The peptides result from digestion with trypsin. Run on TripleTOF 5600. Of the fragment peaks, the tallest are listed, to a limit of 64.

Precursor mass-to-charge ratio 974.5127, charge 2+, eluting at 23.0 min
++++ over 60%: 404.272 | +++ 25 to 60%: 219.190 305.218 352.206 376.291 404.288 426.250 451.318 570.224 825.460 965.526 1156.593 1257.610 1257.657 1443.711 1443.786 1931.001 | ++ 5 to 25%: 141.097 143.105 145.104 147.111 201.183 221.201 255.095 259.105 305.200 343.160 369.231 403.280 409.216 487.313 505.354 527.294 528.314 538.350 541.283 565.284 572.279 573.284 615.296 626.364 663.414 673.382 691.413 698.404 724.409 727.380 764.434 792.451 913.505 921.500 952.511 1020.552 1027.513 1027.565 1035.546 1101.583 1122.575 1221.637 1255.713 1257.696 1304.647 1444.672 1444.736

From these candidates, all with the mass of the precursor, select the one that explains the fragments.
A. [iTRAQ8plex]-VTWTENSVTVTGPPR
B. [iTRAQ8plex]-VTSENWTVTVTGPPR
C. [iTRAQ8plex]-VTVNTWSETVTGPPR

Candidate A: [iTRAQ8plex]-VTWTENSVTVTGPPR.

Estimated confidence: confident, 99%
What each peak is: 369.23 [y3]; 426.25 [y4]; 527.29 [y5]; 626.36 [y6]; 913.51 [y9]; 1027.57 [y10]; 1156.59 [y11]; 1257.66 [y12]; 1443.71 [y13]; 404.29 [b1]; 691.41 [b3]; 792.45 [b4]; 921.50 [b5]; 1035.55 [b6]; 1122.58 [b7]; 1221.64 [b8]; 409.22 [y4-17]; 487.31 [b2-18]; 376.29 [a1]; 663.41 [a3]; 965.53 [prec-18^2]